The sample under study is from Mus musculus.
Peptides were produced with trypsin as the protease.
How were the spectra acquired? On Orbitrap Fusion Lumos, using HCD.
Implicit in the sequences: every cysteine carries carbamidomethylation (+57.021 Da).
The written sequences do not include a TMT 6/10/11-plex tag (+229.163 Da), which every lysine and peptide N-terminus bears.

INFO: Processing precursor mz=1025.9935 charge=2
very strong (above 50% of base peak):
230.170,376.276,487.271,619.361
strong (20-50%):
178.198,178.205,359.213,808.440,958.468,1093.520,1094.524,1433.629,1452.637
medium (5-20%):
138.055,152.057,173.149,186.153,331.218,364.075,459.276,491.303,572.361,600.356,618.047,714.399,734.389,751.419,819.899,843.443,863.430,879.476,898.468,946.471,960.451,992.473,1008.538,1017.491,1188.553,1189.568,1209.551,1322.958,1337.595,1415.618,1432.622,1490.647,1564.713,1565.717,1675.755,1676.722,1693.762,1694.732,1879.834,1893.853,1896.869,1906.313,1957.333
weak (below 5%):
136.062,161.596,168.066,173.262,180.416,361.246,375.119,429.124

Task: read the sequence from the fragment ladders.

The uncharged mass of the precursor at m/z 1025.9935 (2+) is 2049.972 Da.

y ions in order from the C-terminus, measured from water plus a proton (19.018):
y1 376.276: +357.258 = K(+229.16)
y(n) 619.361: +243.085 = perhaps D + Q, or E + N, or G + W (order unknown)
y(n) 734.389: +115.028 = D
y(n) 863.430: +129.041 = E
y(n) 992.473: +129.043 = E
y(n) 1093.520: +101.047 = T
y(n) 1337.595: +244.075 = perhaps D + E, or M(+15.99) + P (order unknown)
y(n) 1564.713: +227.118 = perhaps L/I + N, or Q + V (order unknown)
Going from the last y ion to the whole peptide (MH+): 486.27 = perhaps A + W, or E + Q, after taking off the terminal +229.16 (order unknown)

Reading from the N-terminal end, the b series starts at a proton (1.007):
b1 359.213: +358.206 = E with the terminal +229.16
b2 487.271: +128.058 = Q
b3 600.356: +113.085 = L/I
b4 714.399: +114.043 = N
b5 843.443: +129.044 = E
b6 958.468: +115.025 = D
b8 1188.553: +230.085 = perhaps E + T (order unknown)
b10 1432.622: +244.069 = perhaps D + E, or M(+15.99) + P (order unknown)

Result: EQLNEDTEED<243.085>K, incomplete where a mass is shown. Any L could be I.

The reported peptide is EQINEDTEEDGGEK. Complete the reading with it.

The gap of 243.085 is GGE, calculated 243.086.
The whole peptide comes to 2049.974 Da, against 2049.972 measured.

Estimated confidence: 99%
Peak annotations: tag ion = 230.170 | a1 = 331.218 | b1 = 359.213 | y1 = 376.276 | a2 = 459.276 | b2 = 487.271 | a3 = 572.361 | b3 = 600.356 | y4 = 619.361 | b4 = 714.399 | y5 = 734.389 | b5 = 843.443 | y6 = 863.430 | b6 = 958.468 | y7 = 992.473 | precursor-NH3++ = 1017.491 | y8 = 1093.520 | y8 iso1 = 1094.524 | b8 = 1188.553 | y10 = 1337.595 | b10 = 1432.622 | y11-H2O = 1433.629 | y12 = 1564.713 | y12 iso1 = 1565.717 | y13-NH3 = 1675.755